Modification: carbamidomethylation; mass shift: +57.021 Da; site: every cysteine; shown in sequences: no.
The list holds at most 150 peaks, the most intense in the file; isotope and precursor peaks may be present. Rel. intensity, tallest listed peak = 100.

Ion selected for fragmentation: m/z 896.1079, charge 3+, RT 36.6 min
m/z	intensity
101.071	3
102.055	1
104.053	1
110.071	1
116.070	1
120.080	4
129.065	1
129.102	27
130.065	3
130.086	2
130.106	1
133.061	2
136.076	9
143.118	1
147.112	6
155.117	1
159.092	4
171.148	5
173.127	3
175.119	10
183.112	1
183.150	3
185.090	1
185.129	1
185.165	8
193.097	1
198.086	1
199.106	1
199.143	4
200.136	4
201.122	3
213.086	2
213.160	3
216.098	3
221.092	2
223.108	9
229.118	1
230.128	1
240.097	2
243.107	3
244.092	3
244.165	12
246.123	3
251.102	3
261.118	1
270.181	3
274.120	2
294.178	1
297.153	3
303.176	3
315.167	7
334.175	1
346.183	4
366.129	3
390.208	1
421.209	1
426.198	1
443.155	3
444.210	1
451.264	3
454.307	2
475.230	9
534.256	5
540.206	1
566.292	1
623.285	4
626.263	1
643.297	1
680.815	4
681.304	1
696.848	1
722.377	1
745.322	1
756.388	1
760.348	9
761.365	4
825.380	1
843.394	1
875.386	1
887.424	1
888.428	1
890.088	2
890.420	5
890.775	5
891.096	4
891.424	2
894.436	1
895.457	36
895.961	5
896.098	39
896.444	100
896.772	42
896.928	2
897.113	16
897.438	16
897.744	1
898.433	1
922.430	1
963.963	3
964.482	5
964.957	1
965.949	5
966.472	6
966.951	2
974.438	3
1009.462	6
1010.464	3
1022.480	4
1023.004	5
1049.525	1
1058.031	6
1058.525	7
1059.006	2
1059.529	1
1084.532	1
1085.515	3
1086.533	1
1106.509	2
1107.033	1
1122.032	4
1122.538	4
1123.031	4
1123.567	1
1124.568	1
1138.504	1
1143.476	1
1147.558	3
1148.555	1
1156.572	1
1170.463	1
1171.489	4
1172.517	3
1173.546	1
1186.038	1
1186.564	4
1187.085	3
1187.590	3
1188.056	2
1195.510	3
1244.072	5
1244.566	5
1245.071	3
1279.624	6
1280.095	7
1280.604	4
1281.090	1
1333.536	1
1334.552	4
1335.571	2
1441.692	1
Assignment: KADEQALSQLLEDRDVDAVDENGR
Match confidence: confident
Mods: none | Calculated mass: 2685.2842 Da | Precursor mass error: +6.6 ppm | Matched intensity: 26% | Neutral mass: 2685.302 Da
Fragment annotation:
immonium Q: 101.07
immonium E: 102.06
y1: 175.12
b2-NH3: 183.11
b2: 200.14
b3-H2O: 297.15
b3: 315.17
y3: 346.18
b4-H2O: 426.20
b4: 444.21
y4: 475.23
y11(2+): 623.29
b6-NH3: 626.26
b6: 643.30
y12(2+): 680.82
y13(2+): 745.32
b7: 756.39
y7: 760.35
y8: 875.39
precursor-H2O(3+): 890.09
precursor-NH3(3+): 890.42
precursor(3+): 896.10
y16(2+): 922.43
b17(2+): 963.96
y17(2+): 965.95
y9: 974.44
y18(2+): 1022.48
y19(2+): 1058.03
y19(2+) M+1: 1058.53
y20(2+): 1122.03
y20(2+) M+1: 1122.54
y20(2+) M+2: 1123.03
y21(2+): 1186.56
y22(2+): 1244.07
y22(2+) M+1: 1244.57
y22(2+) M+2: 1245.07
y23(2+): 1279.62
b13: 1441.69

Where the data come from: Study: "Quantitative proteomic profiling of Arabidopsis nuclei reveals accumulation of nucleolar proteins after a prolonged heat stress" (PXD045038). Sample from Arabidopsis thaliana. Experimental condition: strain: Col-0; material: seedling nuclei; time: 15-day-old seedlings; medium: MS medium with 1% sucrose; extract: nuclear protein extract. The protein sample was treated with trypsin for digestion. Measurements were performed with Q Exactive Plus as the instrument.